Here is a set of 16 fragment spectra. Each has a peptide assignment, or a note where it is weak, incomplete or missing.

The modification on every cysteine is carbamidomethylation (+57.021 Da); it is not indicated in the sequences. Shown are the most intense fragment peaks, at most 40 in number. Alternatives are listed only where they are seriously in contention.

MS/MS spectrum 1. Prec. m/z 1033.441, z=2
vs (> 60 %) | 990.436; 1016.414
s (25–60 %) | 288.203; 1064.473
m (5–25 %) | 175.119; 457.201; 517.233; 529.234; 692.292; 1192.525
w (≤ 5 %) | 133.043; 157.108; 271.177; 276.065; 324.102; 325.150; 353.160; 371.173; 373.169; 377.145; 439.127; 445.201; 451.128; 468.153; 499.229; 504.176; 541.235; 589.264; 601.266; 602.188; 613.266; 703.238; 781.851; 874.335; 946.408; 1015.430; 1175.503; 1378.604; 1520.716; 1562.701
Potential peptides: {"VECDPSWQPFQGHCYR": "fairly high"}
Protein: C-type mannose receptor 2 (Mrc2, Q64449) | Protein positions: 379-394 | Observed mass: 2064.867 Da
Peaks accounted for: imm C(cam) at 133.04 | y1-H2O at 157.11 | y1 at 175.12 | internal-PSW-H2O at 353.16 | internal-PSW at 371.17 | internal-PSWQ at 499.23 | b4 at 504.18 | y5 at 692.29 | y12^2+ at 781.85 | b7 at 874.34 | y8 at 1064.47 | y9-NH3 at 1175.50 | y9 at 1192.53 | y10 at 1378.60 | y12 at 1562.70

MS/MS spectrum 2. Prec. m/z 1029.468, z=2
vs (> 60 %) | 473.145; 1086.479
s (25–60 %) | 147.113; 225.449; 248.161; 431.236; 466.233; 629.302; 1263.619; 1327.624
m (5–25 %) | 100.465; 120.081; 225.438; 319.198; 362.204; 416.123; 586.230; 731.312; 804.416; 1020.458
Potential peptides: {"QSCGGLQLQNEDVYM(+15.99)ATK": "fairly high"}
Protein: Mitochondrial 10-formyltetrahydrofolate dehydrogenase (Aldh1l2, Q8K009) | Protein positions: 387-404 | Observed mass: 2056.921 Da
Peaks accounted for: y1 at 147.11 | y2 at 248.16 | y3 at 319.20 | b4-NH3 at 416.12 | y4 at 466.23 | b5-NH3 at 473.15 | b6-NH3 at 586.23 | y5 at 629.30 | b7 at 731.31 | parent-H2O^2+ at 1020.46 | y11-CH4SO at 1263.62 | y11 at 1327.62

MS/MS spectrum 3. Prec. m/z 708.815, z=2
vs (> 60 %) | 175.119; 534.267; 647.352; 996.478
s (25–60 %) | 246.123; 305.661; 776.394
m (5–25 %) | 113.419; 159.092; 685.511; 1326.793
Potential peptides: {"SWM(+15.99)GYELPFDR": "high"}
Protein: Holocytochrome c-type synthase (Hccs, P53702) | Protein positions: 204-214 | Observed mass: 1415.615 Da
Peaks accounted for: imm W at 159.09 | y1 at 175.12 | a2 at 246.12 | y4 at 534.27 | y5 at 647.35 | y6 at 776.39 | y8 at 996.48

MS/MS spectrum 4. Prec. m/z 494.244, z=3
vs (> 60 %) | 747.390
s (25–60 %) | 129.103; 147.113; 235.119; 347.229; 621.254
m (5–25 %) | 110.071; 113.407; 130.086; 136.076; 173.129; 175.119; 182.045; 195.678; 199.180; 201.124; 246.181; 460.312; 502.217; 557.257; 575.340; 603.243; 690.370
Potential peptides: {"DM(+15.99)KETLGDDITVK": "high"}
Protein: Signal peptide peptidase-like 2A (Sppl2a, Q9JJF9) | Protein positions: 150-162 | Observed mass: 1479.710 Da
Peaks accounted for: y1-H2O at 129.10 | y1-NH3 at 130.09 | y1 at 147.11 | internal-TV-CO at 173.13 | internal-TV at 201.12 | y2 at 246.18 | y3 at 347.23 | y4 at 460.31 | b5-CH4SO at 557.26 | y5 at 575.34 | b5-H2O at 603.24 | b5 at 621.25 | y6 at 690.37 | y7 at 747.39

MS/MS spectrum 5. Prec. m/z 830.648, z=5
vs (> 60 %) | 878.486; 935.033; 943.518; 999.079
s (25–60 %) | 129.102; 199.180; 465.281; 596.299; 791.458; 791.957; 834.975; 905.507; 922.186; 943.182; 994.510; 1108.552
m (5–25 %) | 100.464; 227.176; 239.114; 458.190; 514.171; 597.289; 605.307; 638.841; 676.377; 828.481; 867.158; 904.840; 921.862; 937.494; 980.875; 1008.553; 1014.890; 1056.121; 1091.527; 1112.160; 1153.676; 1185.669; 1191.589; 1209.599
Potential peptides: {"IITHPNFNGNTLDNDIM(+15.99)LIKLSSPATLNSRVATVSLPR": "fairly high"}
Protein: Trypsin (P00761) | Protein positions: 78-115 | Observed mass: 4148.204 Da
Peaks accounted for: a2 at 199.18 | b2 at 227.18 | internal-TH at 239.11 | internal-LDND at 458.19 | b4 at 465.28 | b11-H2O^2+ at 596.30 | b11^2+ at 605.31 | b6 at 676.38 | y15^2+ at 791.46 | y15^2+ 13C at 791.96 | y23^3+ at 828.48 | y16^2+ at 834.98 | y17^2+ at 878.49 | y25^3+ at 904.84 | y18^2+ at 935.03 | b8 at 937.49 | y26^3+ at 943.18 | y26^3+ 13C at 943.52 | y27^3+ at 980.88 | b9 at 994.51 | y19^2+ at 999.08 | b10-NH3 at 1091.53 | b10 at 1108.55 | y21^2+ at 1112.16 | y22-CH4SO^2+ at 1153.68 | y22^2+ at 1185.67 | b11-H2O at 1191.59 | b11 at 1209.60

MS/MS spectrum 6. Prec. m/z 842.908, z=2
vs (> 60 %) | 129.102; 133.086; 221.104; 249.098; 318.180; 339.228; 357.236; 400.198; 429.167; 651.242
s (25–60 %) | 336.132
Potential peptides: {"(-17.03)-QHSNSNMVIM(+15.99)LIGNK": "low", "(-17.03)-QHSNSNM(+15.99)VIMLIGNK": "very low"}
These differ only in where the modification sits.
Protein: Ras-related protein Rab-2A (Rab2a, P53994) | Protein positions: 106-120 | Observed mass: 1683.801 Da
Peaks accounted for, assuming the first: y1-H2O at 129.10 | a2 at 221.10 | b2 at 249.10 | y3 at 318.18 | b3 at 336.13 | b6 at 651.24

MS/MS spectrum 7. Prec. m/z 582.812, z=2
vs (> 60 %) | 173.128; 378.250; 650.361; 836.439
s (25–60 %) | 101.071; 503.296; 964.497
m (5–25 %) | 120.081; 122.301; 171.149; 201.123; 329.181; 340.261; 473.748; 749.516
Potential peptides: {"SLQWFGATVR": "fairly high"}
Protein: Integrin alpha-5 (Itga5, P11688) | Protein positions: 141-150 | Observed mass: 1163.609 Da
Peaks accounted for: imm Q at 101.07 | imm F at 120.08 | a2 at 173.13 | b2 at 201.12 | b3 at 329.18 | y8-H2O^2+ at 473.75 | y5 at 503.30 | y6 at 650.36 | y7 at 836.44 | y8 at 964.50

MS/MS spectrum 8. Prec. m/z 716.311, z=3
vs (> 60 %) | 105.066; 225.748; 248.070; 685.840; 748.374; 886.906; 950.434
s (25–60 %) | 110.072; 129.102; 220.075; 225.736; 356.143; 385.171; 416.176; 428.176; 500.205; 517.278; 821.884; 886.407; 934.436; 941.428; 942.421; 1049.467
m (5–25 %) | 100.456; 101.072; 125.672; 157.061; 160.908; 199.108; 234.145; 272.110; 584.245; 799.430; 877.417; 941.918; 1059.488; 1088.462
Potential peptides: {"SCQEGRPGPEDGESTAQWR": "fairly high"}
Protein: Presenilin-2 (Psen2, Q61144) | Protein positions: 30-48 | Observed mass: 2145.911 Da
Peaks accounted for: imm Q at 101.07 | a2 at 220.08 | b2 at 248.07 | b8-NH3^2+ at 428.18 | y6 at 748.37 | y15^2+ at 821.88 | y7 at 877.42 | y16^2+ at 886.41 | y8 at 934.44 | y17-H2O^2+ at 941.43 | y17-NH3^2+ at 941.92 | y17-NH3^2+ 13C at 942.42 | y17^2+ at 950.43 | y9 at 1049.47

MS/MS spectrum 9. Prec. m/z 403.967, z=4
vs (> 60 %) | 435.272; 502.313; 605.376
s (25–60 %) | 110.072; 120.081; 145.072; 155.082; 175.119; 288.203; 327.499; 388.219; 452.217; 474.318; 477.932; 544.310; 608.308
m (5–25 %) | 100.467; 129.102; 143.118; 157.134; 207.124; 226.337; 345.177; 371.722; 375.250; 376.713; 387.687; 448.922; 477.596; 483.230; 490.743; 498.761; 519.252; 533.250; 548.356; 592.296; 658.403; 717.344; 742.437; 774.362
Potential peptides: {"(-17.03)-QASGRPHGPHGLFLR": "high"}
Protein: GPI-anchor transamidase component GPAA1 (Gpaa1, Q9WTK3) | Protein positions: 297-311 | Observed mass: 1611.839 Da
Peaks accounted for: imm H at 110.07 | imm F at 120.08 | a2 at 155.08 | y1 at 175.12 | y2 at 288.20 | y6^2+ at 371.72 | b8^2+ at 387.69 | y3 at 435.27 | y13^3+ at 477.60 | b5 at 483.23 | b11^2+ at 533.25 | y4 at 548.36 | y5 at 605.38 | b7 at 717.34 | y6 at 742.44 | b8 at 774.36

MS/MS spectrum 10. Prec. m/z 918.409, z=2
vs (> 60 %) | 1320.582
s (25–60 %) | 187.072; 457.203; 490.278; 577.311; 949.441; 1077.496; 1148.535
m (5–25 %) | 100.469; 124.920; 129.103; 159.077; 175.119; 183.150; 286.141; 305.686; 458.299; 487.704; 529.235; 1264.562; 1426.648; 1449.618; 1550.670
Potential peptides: {"GEVTEGDAQEQDSPAFR": "high"}
Protein: Translation initiation factor eIF2 assembly protein (Cdc123, Q8CII2) | Protein positions: 272-288 | Observed mass: 1834.803 Da
Peaks accounted for: a2 at 159.08 | y1 at 175.12 | b2 at 187.07 | b3 at 286.14 | internal-AQEQ at 457.20 | y4 at 490.28 | y5 at 577.31 | y8 at 949.44 | y9 at 1077.50 | y10 at 1148.54 | y12 at 1320.58 | y13 at 1449.62 | y14 at 1550.67

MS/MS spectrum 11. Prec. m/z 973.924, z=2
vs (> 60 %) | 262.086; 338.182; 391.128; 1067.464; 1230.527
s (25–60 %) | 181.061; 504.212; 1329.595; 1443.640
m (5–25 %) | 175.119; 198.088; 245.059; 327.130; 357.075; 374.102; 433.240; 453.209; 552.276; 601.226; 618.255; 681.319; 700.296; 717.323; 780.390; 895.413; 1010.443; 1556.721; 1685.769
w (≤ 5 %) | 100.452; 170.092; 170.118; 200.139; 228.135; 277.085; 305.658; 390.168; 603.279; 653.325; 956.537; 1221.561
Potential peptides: {"NM(+15.99)ELNVYGDDVEVDYR": "high"}
Protein: GPI-anchor transamidase (Pigk, Q9CXY9) | Protein positions: 107-122 | Observed mass: 1945.833 Da
Peaks accounted for: y1 at 175.12 | b2-CH4SO at 198.09 | internal-LN-CO at 200.14 | internal-LN at 228.14 | b2-NH3 at 245.06 | b2 at 262.09 | internal-M(+15.99)E at 277.09 | b3-CH4SO at 327.13 | y2 at 338.18 | b3-NH3 at 374.10 | internal-M(+15.99)EL at 390.17 | b3 at 391.13 | y3 at 453.21 | b4 at 504.21 | y4 at 552.28 | b5-NH3 at 601.23 | b5 at 618.26 | b6-CH4SO at 653.33 | y5 at 681.32 | b6-NH3 at 700.30 | b6 at 717.32 | y6 at 780.39 | y7 at 895.41 | y8 at 1010.44 | y9 at 1067.46 | y10 at 1230.53 | y11 at 1329.60 | y12 at 1443.64 | y13 at 1556.72 | y14 at 1685.77

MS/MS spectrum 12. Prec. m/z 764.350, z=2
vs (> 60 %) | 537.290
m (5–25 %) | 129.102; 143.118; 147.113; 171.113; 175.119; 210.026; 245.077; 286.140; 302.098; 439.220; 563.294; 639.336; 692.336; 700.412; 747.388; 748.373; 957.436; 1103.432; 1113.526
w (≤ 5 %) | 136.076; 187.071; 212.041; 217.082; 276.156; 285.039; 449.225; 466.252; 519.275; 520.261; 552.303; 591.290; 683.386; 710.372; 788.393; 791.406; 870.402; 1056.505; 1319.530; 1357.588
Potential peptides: {"GLDEGVSCASLYEK": "high"}
Protein: Polyamine-transporting ATPase 13A3 (Atp13a3, Q5XF89) | Protein positions: 157-170 | Observed mass: 1526.685 Da
Peaks accounted for: y1-H2O at 129.10 | imm Y at 136.08 | a2 at 143.12 | y1 at 147.11 | b2 at 171.11 | y2 at 276.16 | b3 at 286.14 | internal-DEG at 302.10 | y3 at 439.22 | y4 at 552.30 | y5 at 639.34 | y6 at 710.37 | y7 at 870.40 | y8 at 957.44 | y9 at 1056.51 | y10 at 1113.53 | y12 at 1357.59

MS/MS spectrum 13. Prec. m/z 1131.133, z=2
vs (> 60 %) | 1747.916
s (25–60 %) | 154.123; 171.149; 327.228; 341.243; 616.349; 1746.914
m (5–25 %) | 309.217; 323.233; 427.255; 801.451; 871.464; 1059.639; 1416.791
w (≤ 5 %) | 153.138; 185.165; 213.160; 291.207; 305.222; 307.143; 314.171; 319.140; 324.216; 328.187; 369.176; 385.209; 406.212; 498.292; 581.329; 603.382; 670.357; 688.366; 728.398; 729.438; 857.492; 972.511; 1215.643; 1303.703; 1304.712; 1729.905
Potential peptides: {"VLVDVATFPVYTVGAIPIVCK": "fairly high"}
Protein: Endonuclease domain-containing 1 protein (Endod1, Q8C522) | Protein positions: 434-454 | Observed mass: 2260.251 Da
Peaks accounted for: a2 at 185.17 | b2 at 213.16 | y2 at 307.14 | y3 at 406.21 | b4 at 427.26 | y5 at 616.35 | y6 at 729.44 | y8 at 857.49 | y13 at 1416.79

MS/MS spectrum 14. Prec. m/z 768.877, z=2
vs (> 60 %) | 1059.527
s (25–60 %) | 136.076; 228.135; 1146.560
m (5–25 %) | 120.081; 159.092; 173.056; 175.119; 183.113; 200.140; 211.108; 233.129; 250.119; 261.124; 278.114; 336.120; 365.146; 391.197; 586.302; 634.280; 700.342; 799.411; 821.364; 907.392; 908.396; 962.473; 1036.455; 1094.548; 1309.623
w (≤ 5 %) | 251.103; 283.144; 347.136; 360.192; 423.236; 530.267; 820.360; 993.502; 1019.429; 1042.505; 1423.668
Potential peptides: {"INYSPYVNYFTR": "high"}
Protein: Probable C-mannosyltransferase DPY19L4 (Dpy19l4, A2AJQ3) | Protein positions: 691-702 | Observed mass: 1535.739 Da
Peaks accounted for: imm F at 120.08 | imm Y at 136.08 | y1 at 175.12 | a2 at 200.14 | b2-NH3 at 211.11 | b2 at 228.14 | internal-PY-CO at 233.13 | internal-NY-CO at 250.12 | internal-YS at 251.10 | internal-PY at 261.12 | internal-NY at 278.11 | internal-NYS-H2O at 347.14 | internal-PYV at 360.19 | internal-NYS at 365.15 | b3 at 391.20 | y3 at 423.24 | y8^2+ at 530.27 | y4 at 586.30 | y5 at 700.34 | y6 at 799.41 | y7 at 962.47 | y8-NH3 at 1042.51 | y8 at 1059.53 | y9 at 1146.56 | y10 at 1309.62 | y11 at 1423.67

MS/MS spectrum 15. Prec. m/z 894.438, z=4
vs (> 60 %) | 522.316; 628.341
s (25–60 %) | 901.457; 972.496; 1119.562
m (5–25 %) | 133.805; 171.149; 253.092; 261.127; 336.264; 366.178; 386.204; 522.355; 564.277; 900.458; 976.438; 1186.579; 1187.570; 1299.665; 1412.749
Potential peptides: {"DHLPTPGEEPLILM(+15.99)CGPPPM(+15.99)IQFACLPNLER": "fairly high"}
Protein: NADH-cytochrome b5 reductase 3 (Cyb5r3, Q9DCN2) | Protein positions: 260-290 | Observed mass: 3573.723 Da
Peaks accounted for: b2 at 253.09 | internal-LM(+15.99) at 261.13 | b3 at 366.18 | b5 at 564.28 | y5 at 628.34 | y7 at 901.46 | y8 at 972.50 | b9 at 976.44 | y9 at 1119.56 | b11 at 1186.58 | b12 at 1299.67 | b13 at 1412.75

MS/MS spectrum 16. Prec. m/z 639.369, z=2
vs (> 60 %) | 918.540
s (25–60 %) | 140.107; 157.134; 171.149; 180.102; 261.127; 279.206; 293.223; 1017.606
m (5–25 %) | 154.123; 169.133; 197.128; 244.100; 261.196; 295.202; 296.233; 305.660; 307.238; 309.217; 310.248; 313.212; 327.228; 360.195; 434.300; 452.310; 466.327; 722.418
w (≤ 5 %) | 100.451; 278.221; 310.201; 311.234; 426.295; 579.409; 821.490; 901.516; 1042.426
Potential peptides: {"LM(+15.99)VPVTVVFTR": "fairly high"}
Protein: GPI-anchor transamidase component PIGS (Pigs, Q6PD26) | Protein positions: 61-71 | Observed mass: 1276.723 Da
Peaks accounted for: b2-CH4SO at 197.13 | b2 at 261.13 | b3 at 360.20 | y6 at 722.42 | y7 at 821.49 | y8-NH3 at 901.52 | y8 at 918.54 | y9 at 1017.61

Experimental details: The sample comes from Mus musculus. Sample details: strain: NIH3T3; material: cell lysate; extract: biotinylated 20(S)-hydroxycholesterol probe pulldown. Enzyme used for proteolysis: trypsin. Fragmentation method: HCD.